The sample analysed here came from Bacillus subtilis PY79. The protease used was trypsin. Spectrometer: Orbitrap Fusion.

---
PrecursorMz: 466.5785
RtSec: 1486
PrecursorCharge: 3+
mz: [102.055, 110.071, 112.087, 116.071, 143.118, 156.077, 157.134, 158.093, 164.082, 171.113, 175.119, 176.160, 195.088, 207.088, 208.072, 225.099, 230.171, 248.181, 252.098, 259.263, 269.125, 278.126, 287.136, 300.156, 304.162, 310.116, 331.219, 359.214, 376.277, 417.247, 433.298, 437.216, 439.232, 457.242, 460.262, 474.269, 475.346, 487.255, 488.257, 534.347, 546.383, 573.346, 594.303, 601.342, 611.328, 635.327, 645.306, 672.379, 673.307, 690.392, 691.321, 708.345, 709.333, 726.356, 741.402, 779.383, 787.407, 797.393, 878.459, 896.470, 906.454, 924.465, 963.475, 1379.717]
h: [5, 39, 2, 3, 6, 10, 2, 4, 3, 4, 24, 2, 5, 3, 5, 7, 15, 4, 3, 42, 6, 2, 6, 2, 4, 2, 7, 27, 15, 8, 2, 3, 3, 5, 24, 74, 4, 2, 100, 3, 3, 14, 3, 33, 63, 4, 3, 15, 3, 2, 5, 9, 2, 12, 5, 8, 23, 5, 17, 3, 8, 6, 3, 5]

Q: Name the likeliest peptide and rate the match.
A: (tmt)-EEIAN(deam)HGLER - 0.99

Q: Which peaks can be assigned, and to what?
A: 175.12 is y1; 304.16 is y2; 417.25 is y3; 474.27 is y4; 611.33 is y5; 726.36 is y6; 797.39 is y7; 359.21 is b1; 488.26 is b2; 601.34 is b3; 672.38 is b4; 787.41 is b5; 924.47 is b6; 158.09 is y1-NH3; 287.14 is y2-NH3; 457.24 is y4-NH3; 594.30 is y5-NH3; 708.35 is y6-H2O; 709.33 is y6-NH3; 779.38 is y7-H2O; 906.45 is b6-H2O; 963.48 is b7-H2O; 331.22 is a1; 460.26 is a2; 573.35 is a3; 896.47 is a6; 143.12 is int(GL-CO); 171.11 is int(GL); 195.09 is int(HG); 300.16 is int(IAN(deam)); 310.12 is int(N(deam)HG); 437.22 is int(IAN(deam)H); 102.06 is immonium E; 110.07 is immonium H; 112.09 is immonium R-NH3; 230.17 is intact tag

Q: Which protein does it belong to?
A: GMP synthase [glutamine-hydrolyzing] (guaA, P29727), residues 421 to 430.